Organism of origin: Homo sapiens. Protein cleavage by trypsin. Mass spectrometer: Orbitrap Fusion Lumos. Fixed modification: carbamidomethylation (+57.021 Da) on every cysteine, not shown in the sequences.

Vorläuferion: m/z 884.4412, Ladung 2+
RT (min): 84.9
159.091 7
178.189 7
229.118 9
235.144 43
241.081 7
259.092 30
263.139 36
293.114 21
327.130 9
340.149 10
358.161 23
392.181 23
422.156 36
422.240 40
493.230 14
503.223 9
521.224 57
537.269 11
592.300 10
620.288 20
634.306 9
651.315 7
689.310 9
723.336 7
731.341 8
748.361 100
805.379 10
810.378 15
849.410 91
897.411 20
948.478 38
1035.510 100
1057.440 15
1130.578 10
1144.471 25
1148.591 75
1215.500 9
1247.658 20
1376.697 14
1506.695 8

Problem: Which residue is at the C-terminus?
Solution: Lysine (K)

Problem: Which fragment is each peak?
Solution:
internal EV 229.118
a2 235.144
internal EE-H2O 241.081
internal EE 259.092
b2 263.139
internal YE 293.114
internal PND 327.130
internal EEV-H2O 340.149
internal EEV 358.161
b3 392.181
internal YEE 422.156
y4 422.240
a4 493.230
b4 521.224
y5 537.269
a5 592.300
b5 620.288
y6 651.315
y7-NH3 731.341
y7 748.361
y8 849.410
y9 948.478
y10 1035.510
y11-H2O 1130.578
y11 1148.591
y12 1247.658
y13 1376.697

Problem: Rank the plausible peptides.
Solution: VYEEVLSVTPNDGFAK
Est. probability: 0.99
Could also be: none close
Likely also present: FGGTICSGDIWDQASCSSSTTCVR [z=3] - y7 810.378, y8 897.411, y9 1057.440, y10 1144.471, y11 1215.500